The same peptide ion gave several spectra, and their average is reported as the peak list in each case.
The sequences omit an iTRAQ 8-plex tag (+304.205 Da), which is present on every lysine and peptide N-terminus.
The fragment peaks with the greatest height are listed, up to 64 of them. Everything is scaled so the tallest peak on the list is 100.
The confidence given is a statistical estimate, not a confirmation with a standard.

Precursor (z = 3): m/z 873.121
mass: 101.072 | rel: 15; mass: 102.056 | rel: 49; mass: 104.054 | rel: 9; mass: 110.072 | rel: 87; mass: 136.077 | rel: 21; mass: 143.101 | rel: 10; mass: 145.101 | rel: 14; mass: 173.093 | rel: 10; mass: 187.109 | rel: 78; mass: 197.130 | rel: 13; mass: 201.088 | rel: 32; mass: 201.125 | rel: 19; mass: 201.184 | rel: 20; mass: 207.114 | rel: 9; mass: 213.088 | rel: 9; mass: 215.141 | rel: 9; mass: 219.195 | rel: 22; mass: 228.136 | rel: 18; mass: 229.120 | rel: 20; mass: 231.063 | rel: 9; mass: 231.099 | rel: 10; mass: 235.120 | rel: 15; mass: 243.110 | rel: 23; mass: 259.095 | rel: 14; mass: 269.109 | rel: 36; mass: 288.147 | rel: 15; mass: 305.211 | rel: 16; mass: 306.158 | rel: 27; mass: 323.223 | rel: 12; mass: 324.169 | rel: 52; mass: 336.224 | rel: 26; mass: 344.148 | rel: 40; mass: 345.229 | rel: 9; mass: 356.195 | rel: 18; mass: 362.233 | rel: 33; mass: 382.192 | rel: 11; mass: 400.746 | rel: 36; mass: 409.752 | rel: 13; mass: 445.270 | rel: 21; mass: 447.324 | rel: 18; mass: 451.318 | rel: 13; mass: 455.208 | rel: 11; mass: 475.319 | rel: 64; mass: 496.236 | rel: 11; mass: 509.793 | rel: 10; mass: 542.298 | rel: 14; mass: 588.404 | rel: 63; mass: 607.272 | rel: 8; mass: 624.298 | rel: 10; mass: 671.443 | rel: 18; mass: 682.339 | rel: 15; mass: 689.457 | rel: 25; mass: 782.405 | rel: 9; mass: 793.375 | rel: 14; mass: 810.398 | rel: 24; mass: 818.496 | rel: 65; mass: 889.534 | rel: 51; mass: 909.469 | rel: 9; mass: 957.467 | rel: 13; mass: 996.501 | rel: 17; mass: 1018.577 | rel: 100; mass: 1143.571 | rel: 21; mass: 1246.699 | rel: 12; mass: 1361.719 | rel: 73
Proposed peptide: GLLTEAELDDIFSVQNLMHPA 99%
Theoretical neutral mass: 2616.3412 Da
Intensity explained: 80%
From protein: Aspartate ammonia-lyase (aspA, P0AC38)
Organism: Escherichia coli
Residues the ladder does not order: L8-D9, N16-L17, P20-A21
Assigned peaks: 1018.577 b7, 110.072 imm H, 187.109 y2, 1361.719 b10, 818.496 b5, 475.319 b2, 588.404 b3, 324.169 y3, 889.534 b6, 102.056 imm E, 344.148 internal LDD, 269.109 internal MH, 362.233 b1, 201.088 internal EA, 306.158 y3-H2O, 689.457 b4, 810.398 y7, 243.110 internal QN, 1143.571 y10, 229.120 internal LD, 201.125 internal LD-CO, 228.136 internal VQ, 671.443 b4-H2O, 447.324 a2, 356.195 internal QNL, 996.501 y9, 305.211 whole tag, 682.339 y6, 235.120 internal HP, 101.072 imm Q, 793.375 y7-NH3, 197.130 internal LT-H2O, 1246.699 b9, 382.192 internal LMH, 455.208 y4, 496.236 internal NLMH, 231.099 internal TE, 173.093 internal EA-CO, 231.063 internal DD, 213.088 internal TE-H2O, 104.054 imm M, 215.141 internal LT, 909.469 y8

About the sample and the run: Organism: Escherichia coli. Fragmented using HCD.